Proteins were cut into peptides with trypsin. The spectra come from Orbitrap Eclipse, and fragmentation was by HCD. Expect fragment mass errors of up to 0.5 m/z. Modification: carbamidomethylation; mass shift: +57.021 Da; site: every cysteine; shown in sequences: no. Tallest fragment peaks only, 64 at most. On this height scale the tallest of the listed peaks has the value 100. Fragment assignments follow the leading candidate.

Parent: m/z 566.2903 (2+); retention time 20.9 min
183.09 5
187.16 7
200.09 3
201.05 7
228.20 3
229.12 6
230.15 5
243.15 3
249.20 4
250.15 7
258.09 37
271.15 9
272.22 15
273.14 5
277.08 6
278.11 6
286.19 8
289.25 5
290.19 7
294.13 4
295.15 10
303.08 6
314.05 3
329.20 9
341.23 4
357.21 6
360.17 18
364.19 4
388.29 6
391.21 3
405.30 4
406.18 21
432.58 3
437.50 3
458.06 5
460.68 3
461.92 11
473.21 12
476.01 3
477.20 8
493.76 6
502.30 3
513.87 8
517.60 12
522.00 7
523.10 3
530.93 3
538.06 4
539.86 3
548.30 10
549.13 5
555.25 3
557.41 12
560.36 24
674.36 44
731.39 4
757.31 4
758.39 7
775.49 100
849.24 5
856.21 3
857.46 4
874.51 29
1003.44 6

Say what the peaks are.
| m/z | ion |
|---|---|
| 258.09 | b3 |
| 286.19 | y2-NH3 |
| 329.20 | a4 |
| 357.21 | b4 |
| 360.17 | y3 |
| 473.21 | y4 |
| 502.30 | y9(2+) |
| 555.25 | b6-NH3 |
| 557.41 | precursor-H2O(2+) |
| 560.36 | y5 |
| 674.36 | y6 |
| 757.31 | y7-H2O |
| 758.39 | y7-NH3 |
| 775.49 | y7 |
| 857.46 | y8-NH3 |
| 874.51 | y8 |
| 1003.44 | y9 |

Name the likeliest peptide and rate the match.
AGEVTNSLGQR
Reliability: almost certain, 99%
Alternative assignments: none in contention

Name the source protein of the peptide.
DNA (cytosine-5)-methyltransferase 1 (Dnmt1, P13864), residues 1203 to 1213.